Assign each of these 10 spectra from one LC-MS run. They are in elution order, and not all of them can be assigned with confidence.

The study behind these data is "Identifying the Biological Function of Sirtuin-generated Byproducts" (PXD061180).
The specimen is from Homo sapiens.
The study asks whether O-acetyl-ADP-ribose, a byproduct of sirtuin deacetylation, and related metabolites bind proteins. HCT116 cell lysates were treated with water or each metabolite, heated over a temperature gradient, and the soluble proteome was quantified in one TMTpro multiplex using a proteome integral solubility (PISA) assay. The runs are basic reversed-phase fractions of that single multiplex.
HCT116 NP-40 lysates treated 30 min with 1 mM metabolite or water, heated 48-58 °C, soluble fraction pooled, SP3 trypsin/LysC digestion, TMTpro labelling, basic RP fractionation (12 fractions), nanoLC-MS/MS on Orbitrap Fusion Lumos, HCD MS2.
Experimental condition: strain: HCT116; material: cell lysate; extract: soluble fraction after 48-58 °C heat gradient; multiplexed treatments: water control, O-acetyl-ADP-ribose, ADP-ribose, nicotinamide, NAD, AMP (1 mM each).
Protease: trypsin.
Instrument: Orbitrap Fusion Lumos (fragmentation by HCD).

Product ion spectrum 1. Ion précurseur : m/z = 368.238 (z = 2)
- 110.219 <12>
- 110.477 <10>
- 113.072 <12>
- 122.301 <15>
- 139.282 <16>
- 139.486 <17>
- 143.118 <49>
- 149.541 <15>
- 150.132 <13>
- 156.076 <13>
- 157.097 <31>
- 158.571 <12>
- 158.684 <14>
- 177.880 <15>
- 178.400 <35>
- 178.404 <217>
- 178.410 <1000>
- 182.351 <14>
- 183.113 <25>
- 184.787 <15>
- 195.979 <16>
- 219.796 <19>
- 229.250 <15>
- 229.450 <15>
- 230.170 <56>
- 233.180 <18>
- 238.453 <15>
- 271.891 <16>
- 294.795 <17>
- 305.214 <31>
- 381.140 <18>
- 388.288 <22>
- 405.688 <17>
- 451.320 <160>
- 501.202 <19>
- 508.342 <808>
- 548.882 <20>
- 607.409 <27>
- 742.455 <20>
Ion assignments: no ion series assigned
Potential peptides: unassigned
Observed mass: 734.461 Da

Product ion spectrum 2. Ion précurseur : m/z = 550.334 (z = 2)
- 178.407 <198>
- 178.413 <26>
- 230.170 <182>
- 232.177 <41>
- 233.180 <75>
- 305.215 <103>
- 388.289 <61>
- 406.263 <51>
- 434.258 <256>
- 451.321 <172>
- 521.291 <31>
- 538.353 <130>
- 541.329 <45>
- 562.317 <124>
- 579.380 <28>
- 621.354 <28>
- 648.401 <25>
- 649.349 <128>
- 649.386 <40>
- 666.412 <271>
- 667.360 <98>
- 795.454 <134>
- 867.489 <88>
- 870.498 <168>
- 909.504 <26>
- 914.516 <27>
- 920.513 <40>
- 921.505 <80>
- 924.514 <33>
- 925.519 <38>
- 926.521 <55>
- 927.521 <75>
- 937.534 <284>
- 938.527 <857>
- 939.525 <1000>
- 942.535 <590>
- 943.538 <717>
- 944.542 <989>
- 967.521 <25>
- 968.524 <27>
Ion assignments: no ion series assigned
Potential peptides: none found
Observed mass: 1098.653 Da

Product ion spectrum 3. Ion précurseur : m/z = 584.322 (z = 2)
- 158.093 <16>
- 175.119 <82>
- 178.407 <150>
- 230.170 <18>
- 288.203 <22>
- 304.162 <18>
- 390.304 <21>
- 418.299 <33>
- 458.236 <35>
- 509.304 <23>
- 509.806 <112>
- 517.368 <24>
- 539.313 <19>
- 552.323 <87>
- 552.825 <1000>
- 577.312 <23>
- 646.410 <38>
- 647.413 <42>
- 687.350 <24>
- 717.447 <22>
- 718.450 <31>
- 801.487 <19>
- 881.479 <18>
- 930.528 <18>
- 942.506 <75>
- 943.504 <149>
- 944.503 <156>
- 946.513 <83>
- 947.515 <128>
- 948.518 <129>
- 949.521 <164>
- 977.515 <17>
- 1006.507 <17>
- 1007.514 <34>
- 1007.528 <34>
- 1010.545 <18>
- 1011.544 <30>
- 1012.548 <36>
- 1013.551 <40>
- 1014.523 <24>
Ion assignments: no ion series assigned
Potential peptides: unidentified
Observed mass: 1166.629 Da

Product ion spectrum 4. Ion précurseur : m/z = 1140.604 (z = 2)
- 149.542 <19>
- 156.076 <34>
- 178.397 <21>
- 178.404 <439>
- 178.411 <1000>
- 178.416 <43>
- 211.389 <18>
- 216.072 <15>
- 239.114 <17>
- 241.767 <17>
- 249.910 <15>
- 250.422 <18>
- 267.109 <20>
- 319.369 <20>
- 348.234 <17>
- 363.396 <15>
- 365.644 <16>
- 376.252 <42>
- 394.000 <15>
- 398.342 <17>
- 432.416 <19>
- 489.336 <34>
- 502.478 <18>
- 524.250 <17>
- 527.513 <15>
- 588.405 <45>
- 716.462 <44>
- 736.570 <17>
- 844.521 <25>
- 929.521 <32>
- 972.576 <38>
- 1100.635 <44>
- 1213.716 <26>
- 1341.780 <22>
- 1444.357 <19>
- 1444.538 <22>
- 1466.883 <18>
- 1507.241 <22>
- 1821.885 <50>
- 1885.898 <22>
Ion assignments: no ion series assigned
Potential peptides: unidentified
Observed mass: 2279.193 Da

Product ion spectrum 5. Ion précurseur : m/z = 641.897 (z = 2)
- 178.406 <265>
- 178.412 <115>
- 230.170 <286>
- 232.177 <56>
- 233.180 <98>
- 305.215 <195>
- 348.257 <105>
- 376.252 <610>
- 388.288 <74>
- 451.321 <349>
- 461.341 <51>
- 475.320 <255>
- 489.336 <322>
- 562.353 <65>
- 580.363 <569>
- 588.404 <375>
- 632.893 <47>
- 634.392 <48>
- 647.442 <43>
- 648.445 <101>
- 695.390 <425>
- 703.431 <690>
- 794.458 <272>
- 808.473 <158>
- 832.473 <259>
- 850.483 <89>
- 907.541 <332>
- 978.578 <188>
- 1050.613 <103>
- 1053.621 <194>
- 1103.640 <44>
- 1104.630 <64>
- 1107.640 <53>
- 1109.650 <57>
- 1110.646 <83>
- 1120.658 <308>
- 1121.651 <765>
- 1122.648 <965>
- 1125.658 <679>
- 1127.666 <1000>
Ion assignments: no ion series assigned
Potential peptides: unassigned
Observed mass: 1281.779 Da

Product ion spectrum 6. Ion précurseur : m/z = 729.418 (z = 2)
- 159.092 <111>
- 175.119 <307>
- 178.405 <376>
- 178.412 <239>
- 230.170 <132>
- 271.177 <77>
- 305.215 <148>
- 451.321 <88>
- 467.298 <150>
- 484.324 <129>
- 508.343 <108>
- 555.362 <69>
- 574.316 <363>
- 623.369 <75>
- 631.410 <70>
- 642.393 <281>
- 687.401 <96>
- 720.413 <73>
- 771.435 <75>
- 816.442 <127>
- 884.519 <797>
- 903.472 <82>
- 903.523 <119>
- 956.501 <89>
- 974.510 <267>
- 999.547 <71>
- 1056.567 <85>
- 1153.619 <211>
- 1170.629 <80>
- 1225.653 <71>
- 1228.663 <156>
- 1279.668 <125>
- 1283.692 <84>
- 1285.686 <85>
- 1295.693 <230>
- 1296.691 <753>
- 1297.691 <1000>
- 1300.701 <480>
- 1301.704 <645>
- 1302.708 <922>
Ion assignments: no ion series assigned
Potential peptides: not identified
Observed mass: 1456.821 Da

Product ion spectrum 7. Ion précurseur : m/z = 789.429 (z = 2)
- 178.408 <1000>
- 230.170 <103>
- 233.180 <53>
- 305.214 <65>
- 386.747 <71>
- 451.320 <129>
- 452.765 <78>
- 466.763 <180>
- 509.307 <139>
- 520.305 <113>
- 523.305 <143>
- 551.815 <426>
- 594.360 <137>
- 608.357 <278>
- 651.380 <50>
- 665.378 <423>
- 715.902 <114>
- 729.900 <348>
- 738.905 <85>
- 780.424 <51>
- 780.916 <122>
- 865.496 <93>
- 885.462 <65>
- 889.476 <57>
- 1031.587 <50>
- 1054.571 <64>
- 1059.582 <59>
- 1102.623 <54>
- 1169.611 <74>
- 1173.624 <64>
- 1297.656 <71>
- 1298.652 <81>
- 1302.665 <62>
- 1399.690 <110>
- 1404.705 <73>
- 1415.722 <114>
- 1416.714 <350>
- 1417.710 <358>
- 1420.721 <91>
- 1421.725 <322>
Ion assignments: no ion series assigned
Potential peptides: no confident match
Observed mass: 1576.843 Da

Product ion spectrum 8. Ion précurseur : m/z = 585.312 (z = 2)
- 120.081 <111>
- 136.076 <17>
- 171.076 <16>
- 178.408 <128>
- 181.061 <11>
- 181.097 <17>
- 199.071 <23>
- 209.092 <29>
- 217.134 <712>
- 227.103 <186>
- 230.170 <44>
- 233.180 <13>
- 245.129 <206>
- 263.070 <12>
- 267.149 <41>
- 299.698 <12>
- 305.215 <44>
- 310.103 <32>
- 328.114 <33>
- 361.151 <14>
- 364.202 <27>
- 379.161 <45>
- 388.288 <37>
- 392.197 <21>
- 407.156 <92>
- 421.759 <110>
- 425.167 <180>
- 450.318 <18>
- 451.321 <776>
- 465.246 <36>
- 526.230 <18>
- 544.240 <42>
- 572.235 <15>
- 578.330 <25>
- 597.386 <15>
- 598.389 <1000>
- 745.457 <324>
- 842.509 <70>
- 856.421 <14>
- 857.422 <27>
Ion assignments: no ion series assigned
Potential peptides: not identified
Observed mass: 1168.609 Da

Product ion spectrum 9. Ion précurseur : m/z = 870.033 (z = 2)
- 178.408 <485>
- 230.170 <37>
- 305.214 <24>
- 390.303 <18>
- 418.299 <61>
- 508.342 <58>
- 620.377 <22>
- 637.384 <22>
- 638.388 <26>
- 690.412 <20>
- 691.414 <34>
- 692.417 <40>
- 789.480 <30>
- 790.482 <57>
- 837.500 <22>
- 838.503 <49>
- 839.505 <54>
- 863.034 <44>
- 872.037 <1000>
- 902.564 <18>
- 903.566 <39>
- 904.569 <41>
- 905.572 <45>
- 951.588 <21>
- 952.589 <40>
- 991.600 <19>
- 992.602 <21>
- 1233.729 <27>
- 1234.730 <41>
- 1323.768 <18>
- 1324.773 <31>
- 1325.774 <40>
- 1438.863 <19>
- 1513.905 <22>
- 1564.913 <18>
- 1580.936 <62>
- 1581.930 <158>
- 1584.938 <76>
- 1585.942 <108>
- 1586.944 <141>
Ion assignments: no ion series assigned
Potential peptides: none found
Observed mass: 1738.051 Da

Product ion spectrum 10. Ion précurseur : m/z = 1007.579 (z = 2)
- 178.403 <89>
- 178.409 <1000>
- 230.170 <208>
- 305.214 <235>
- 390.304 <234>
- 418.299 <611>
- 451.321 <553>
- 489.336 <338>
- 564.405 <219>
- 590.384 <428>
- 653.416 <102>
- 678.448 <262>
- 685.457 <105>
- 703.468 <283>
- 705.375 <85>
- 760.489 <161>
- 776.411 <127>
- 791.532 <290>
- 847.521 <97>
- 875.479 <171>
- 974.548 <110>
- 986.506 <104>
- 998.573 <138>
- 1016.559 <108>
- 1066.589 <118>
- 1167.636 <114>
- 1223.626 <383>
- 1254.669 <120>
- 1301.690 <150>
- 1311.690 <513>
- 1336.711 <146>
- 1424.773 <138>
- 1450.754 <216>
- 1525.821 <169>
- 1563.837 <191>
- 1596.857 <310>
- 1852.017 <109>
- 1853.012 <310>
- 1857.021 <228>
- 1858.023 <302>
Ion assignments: no ion series assigned
Potential peptides: no confident match
Observed mass: 2013.143 Da